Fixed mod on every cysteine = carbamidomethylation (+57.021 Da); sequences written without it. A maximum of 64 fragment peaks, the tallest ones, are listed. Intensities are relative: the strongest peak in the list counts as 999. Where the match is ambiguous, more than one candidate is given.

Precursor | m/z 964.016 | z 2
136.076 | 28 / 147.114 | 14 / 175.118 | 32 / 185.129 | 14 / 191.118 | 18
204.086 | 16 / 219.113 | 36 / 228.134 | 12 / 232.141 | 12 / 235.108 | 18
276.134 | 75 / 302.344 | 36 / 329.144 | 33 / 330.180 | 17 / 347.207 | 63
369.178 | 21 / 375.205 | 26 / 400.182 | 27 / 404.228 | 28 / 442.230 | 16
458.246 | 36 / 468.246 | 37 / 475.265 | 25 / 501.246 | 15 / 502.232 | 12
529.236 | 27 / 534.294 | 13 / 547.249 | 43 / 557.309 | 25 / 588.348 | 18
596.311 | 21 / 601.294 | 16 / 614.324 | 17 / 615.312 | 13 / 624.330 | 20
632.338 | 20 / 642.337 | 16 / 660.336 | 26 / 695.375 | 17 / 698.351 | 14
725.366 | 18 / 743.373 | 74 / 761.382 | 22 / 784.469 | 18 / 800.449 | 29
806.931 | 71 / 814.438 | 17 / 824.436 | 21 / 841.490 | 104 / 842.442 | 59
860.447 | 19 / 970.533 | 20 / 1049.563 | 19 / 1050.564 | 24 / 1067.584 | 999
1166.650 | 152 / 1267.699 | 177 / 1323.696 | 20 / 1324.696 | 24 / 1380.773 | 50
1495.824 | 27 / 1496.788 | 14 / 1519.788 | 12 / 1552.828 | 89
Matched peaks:
  175.118 y1
  185.129 internal-LA
  191.118 a2
  219.113 b2
  228.134 internal-AGV
  232.141 y2
  276.134 b3
  329.144 internal-GVGD
  347.207 a4
  375.205 b4
  404.228 y4
  475.265 y5
  529.236 b6-H2O
  534.294 y11++
  547.249 b6
  588.348 y6
  632.338 a7
  660.336 b7
  743.373 b8-H2O
  761.382 b8
  784.469 y8
  841.490 y9
  842.442 b9-H2O
  860.447 b9
  970.533 y10
  1049.563 y11-H2O
  1050.564 y11-NH3
  1067.584 y11
  1166.650 y12
  1267.699 y13
  1380.773 y14
  1495.824 y15
  1552.828 y16
ID: FAGVGDLTVPEGPVLATAGR
Confidence: confident
Modified residues: none | Chemical formula: C86H139N23O27 | Theoretical neutral mass: 1926.0211 Da | Share of listed intensity explained: 78% | Backbone bonds with an ion: 16 of 19 | Neutral mass: 1926.017 Da

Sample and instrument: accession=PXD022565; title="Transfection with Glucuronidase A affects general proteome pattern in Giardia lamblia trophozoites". Material from Giardia duodenalis assemblage B was analysed. Sample conditions: strain: WBC6; material: trophozoites; genotype: wild type (untransfected); medium: modified TYI-S-33. The digestion used trypsin. The instrument was Q Exactive HF, and the fragmentation method was HCD.